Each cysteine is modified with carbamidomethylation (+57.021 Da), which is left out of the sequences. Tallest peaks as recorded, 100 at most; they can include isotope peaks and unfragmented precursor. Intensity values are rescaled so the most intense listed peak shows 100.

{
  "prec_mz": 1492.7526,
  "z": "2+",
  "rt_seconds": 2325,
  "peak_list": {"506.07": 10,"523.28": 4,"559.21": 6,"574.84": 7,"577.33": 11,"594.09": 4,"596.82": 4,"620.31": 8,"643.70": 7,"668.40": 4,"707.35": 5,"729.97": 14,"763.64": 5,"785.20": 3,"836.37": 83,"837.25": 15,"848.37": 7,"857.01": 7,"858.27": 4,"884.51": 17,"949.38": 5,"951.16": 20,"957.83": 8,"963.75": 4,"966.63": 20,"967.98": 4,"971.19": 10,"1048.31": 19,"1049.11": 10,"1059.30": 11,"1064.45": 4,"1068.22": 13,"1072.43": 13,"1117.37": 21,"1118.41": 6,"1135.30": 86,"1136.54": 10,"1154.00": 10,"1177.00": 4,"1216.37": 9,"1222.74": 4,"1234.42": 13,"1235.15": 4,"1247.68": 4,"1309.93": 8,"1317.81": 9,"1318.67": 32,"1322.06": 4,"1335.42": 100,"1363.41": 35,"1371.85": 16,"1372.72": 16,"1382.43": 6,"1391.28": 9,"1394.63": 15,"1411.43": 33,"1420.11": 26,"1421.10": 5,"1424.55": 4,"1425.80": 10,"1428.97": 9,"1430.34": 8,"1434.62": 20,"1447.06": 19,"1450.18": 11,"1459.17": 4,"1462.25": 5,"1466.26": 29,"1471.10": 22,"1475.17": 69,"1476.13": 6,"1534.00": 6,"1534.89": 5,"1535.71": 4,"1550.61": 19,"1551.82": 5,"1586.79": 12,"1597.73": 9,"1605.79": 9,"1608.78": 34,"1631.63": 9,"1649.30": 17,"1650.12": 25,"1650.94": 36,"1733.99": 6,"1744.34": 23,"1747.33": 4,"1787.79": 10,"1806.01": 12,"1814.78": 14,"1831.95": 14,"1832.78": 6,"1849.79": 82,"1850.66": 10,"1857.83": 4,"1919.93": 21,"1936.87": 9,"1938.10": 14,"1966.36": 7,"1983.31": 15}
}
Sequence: LKTNHIGHTGYLNTVTVSPDGSLCASGGK
Confidence in the match: firm, 99%
Modified residues: only the fixed ones; Molecular formula: C127H206N38O43S; Monoisotopic mass: 2983.4822 Da; Mass error: +2.8 ppm; Matched intensity: 38%; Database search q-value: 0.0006; Measured neutral mass: 2983.491 Da; Residues the ladder does not order: L1-H5, G7-G10, Y11-T14, G21-G27, G28-K29
Explained peaks: 594.09 [b5], 668.40 [y14(2+)], 707.35 [b6], 836.37 [y9], 837.25 [y9 iso1], 951.16 [y10], 1048.31 [y11], 1059.30 [b10], 1117.37 [y12-H2O], 1135.30 [y12], 1216.37 [y13-H2O], 1234.42 [y13], 1335.42 [y14], 1391.28 [b27(2+)], 1434.62 [y15], 1550.61 [b14], 1631.63 [b15-H2O or y17-H2O], 1849.79 [b17], 1850.66 [b17 iso1], 1919.93 [b18-NH3], 1936.87 [b18]

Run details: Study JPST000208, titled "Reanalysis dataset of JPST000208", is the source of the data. Organism: Homo sapiens. Conditions of this sample: material: cultured cells; health: colorectal cancer; mixed cell lines: SW480 (non-metastatic) and SW620 (metastatic). Digestion of the proteins employed trypsin. Data were collected on LTQ Orbitrap Velos. Fragment masses are of low resolution, good to about 0.5 m/z.